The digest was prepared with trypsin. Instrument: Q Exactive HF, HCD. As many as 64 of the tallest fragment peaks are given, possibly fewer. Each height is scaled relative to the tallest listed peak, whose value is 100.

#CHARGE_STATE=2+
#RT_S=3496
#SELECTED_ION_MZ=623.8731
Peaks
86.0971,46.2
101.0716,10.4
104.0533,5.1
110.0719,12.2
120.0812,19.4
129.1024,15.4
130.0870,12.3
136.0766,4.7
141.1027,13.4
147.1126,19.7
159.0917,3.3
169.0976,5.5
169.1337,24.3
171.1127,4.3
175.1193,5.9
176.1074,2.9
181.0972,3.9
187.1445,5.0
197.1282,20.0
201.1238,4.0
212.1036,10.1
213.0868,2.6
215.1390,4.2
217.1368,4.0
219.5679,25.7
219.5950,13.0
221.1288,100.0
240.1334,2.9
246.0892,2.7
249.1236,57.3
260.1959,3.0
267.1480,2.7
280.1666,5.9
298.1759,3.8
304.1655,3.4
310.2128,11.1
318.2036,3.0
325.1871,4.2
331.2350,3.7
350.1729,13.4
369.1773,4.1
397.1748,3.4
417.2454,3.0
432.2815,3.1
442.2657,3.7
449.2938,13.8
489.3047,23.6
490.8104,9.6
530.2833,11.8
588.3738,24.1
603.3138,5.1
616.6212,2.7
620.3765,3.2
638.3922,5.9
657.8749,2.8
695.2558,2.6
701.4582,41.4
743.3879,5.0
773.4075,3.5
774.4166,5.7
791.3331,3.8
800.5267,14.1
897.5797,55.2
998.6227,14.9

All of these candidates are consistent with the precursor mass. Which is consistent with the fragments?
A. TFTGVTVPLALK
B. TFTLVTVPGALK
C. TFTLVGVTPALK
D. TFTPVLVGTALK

D

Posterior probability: 0.99
Assigned peaks:
86.0971  Imm-L/I
120.0812  Imm-F
129.1024  y1-18
130.0870  y1-17
147.1126  y1
169.1337  internal PV-28
197.1282  internal PV
221.1288  a2
249.1236  b2
260.1959  y2
280.1666  internal TPV-18
298.1759  internal TPV
310.2128  internal PVL
331.2350  y3
350.1729  b3
432.2815  y4
449.2938  y9(2+)
489.3047  y5
490.8104  y10-18(2+)
588.3738  y6
701.4582  y7
800.5267  y8
897.5797  y9
998.6227  y10